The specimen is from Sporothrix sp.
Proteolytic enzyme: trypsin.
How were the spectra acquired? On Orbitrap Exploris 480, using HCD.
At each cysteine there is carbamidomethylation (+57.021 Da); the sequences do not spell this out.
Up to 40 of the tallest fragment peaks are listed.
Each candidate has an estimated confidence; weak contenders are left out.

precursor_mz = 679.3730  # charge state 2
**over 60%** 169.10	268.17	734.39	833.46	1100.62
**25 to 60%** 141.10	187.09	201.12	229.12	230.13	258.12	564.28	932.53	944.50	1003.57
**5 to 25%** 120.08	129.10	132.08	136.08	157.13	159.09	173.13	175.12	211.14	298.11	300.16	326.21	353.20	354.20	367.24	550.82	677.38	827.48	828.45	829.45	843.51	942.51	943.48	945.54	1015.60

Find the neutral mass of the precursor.
The calculation (m/z − 1.00728) × 2 returns 1356.731 Da.

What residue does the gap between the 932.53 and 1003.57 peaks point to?
The match is alanine (A): gap 71.04, residue mass 71.04.

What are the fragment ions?
175.12 is y1 +R, 564.28 is y6, 677.38 is y7 +L, 734.39 is y8 +G, 833.46 is y9 +V, 932.53 is y10 +V, 1003.57 is y11 +A, 1100.62 is y12 +P, 550.82 is y12(2+), 258.12 is b2 +AW, 230.13 is a2, 141.10 is int PA-28, 169.10 is int PA, 268.17 is int PAV, 367.24 is int PAVV, 120.08 is imm. F, 159.09 is imm. W

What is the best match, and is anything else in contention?
AWPAVVGLGFGAGR [confident]

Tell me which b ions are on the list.
b2.

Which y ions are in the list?
y1, y6, y7, y8, y9, y10, y11 and y12.